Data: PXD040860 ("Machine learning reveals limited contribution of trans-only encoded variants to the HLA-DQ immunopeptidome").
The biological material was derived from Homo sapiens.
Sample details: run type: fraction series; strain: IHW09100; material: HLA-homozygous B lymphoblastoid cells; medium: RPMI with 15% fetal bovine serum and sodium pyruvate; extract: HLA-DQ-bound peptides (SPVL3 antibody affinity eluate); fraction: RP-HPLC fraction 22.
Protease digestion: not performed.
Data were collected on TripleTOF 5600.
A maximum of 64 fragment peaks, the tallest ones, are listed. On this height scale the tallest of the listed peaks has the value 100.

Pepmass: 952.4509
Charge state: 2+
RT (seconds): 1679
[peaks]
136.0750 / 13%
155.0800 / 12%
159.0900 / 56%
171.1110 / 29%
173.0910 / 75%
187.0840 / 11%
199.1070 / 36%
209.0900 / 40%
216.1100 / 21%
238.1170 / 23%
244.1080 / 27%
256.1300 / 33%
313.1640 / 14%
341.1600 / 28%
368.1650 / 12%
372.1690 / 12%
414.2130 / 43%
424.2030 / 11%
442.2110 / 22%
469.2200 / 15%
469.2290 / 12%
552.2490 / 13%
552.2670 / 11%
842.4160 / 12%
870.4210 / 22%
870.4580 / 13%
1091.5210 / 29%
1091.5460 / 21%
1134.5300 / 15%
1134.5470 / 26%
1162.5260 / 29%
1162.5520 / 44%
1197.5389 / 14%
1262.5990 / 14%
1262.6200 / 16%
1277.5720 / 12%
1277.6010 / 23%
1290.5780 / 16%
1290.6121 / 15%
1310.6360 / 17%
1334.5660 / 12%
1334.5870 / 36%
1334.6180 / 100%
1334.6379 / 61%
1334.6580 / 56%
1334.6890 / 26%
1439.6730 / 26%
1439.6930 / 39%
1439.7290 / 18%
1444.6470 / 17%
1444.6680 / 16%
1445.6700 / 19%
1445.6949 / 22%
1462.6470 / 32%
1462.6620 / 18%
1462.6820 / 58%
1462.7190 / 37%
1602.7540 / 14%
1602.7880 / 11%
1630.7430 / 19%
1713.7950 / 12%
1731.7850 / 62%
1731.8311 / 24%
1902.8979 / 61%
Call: TPGWQGWNNRIEYEPG
Estimated probability: 99%
Modifications: none
Elemental formula: C86H118N24O26
Monoisotopic mass: 1902.8649 Da
Explained intensity: 48%
Bond coverage: 11 of 15
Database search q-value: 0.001
Protein match: Calsyntenin-1 (CLSTN1, O94985)
Residues: 262-277
Precursor neutral mass: 1902.887 Da
Order not shown by the fragments: T1-P2, N8-R10, P15-G16
Fragment assignments: Imm-Y = 136.08, y2-H2O = 155.08, Imm-W = 159.09, a2 = 171.11, y2 = 173.09, b2 = 199.11, b3-H2O = 238.12, b3 = 256.13, int. PGW = 341.16, int. GWQ = 372.17, a4 = 414.21, b4-H2O = 424.20, b4 = 442.21, int. PGWQ = 469.22, b5-H2O = 552.25, y9 = 1091.52, b10 = 1197.54, y10 = 1277.60, b11 = 1310.64, y11 = 1334.62, b12 = 1439.67, y12-H2O = 1444.67, y12-NH3 = 1445.67, y12-H2O isotope = 1445.69, y12 = 1462.66, b13 = 1602.75, y13-H2O = 1630.74, b14-H2O = 1713.80, b14 = 1731.79